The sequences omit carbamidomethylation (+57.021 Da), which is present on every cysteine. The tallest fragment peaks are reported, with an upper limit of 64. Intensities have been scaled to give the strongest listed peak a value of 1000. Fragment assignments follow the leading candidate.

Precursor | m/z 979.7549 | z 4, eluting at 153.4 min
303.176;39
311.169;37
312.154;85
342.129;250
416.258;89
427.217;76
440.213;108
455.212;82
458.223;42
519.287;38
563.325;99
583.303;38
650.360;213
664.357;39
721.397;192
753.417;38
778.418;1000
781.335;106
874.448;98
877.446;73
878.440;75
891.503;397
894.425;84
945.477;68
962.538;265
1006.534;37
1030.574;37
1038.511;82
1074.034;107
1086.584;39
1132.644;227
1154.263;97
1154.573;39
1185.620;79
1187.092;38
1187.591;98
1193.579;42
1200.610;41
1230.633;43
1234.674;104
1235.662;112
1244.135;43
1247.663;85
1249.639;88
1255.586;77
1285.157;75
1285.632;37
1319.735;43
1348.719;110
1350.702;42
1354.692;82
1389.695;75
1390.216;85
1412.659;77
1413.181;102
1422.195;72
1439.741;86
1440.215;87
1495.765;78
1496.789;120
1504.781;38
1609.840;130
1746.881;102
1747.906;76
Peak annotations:
- 778.418: y8
- 891.503: y9
- 962.538: y10
- 342.129: internal PED
- 1132.644: y12
- 650.360: y6
- 721.397: y7
- 1609.840: y16
- 1348.719: y14
- 440.213: b4-H2O
- 781.335: b7-H2O
- 1746.881: y17
- 563.325: y5
- 1187.591: y24²⁺ M+1
- 416.258: y4
- 1249.639: b12-H2O
- 312.154: b3-NH3
- 1247.663: y13
- 894.425: b8-H2O
- 455.212: internal PEDI
- 1495.765: y15
- 1412.659: b27-NH3²⁺
- 427.217: internal VTEP
- 877.446: b16-NH3²⁺
- 1230.633: y13-NH3
- 458.223: b4
- 303.176: y3
- 583.303: internal PEDIK
- 1187.092: y24²⁺
- 311.169: b3-H2O
Call: QVTEPEDIKVAGYLNLAADAAHNFTDGLAIGASFLAGR
Conf.: probable
Modifications: none
Theoretical neutral mass: 3914.9803 Da
Cleavages seen: 16 of 37
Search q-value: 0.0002
Order not shown by the fragments: Q1-E4, P5-L14, N15-A21, G27-L28, A36-R38

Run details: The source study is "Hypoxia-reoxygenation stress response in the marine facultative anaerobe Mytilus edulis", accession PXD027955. Species sampled: Mytilus edulis. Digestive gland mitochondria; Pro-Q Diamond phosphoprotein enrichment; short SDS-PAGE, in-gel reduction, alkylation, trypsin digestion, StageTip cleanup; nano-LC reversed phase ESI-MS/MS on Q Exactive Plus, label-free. Experimental condition: material: digestive gland mitochondria; extract: phosphoprotein enrichment; treatment: hypoxia-reoxygenation (10 min anoxia, 15 min reoxygenation). Enzymatic digestion was performed using trypsin.